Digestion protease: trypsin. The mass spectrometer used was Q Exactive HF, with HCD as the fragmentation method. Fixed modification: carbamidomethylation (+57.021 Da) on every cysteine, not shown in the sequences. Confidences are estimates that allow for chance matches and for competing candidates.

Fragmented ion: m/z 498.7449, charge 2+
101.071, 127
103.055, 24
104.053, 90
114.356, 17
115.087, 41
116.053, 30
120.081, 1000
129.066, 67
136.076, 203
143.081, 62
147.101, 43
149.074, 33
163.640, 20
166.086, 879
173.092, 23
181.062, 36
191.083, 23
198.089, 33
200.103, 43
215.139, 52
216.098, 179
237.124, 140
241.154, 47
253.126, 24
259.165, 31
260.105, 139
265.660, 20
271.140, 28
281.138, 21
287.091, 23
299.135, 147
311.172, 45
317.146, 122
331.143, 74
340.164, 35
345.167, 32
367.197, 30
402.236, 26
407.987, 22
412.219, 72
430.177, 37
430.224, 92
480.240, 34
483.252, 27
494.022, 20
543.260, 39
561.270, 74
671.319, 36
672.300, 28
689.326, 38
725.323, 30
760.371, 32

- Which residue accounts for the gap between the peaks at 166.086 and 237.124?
  The gap is 71.038, which matches alanine (A), residue mass 71.037.

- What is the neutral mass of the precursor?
  By the relation M = (m/z − 1.00728) × 2, M is 995.475 Da.

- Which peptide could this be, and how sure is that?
  TNTIMQAAF
Probability correct: 0.99

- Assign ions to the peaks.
  imm. Q at 101.07, imm. M at 104.05, internal-AA-CO at 115.09, imm. F at 120.08, internal-AA at 143.08, y1 at 166.09, b2-H2O at 198.09, internal-QA at 200.10, internal-TI at 215.14, b2 at 216.10, y2 at 237.12, internal-MQ at 260.11, internal-QAA at 271.14, b3-H2O at 299.14, b3 at 317.15, internal-MQA at 331.14, b4-H2O at 412.22, b5-H2O at 543.26, b5 at 561.27, b6-H2O at 671.32, b6-NH3 at 672.30, b6 at 689.33, b7 at 760.37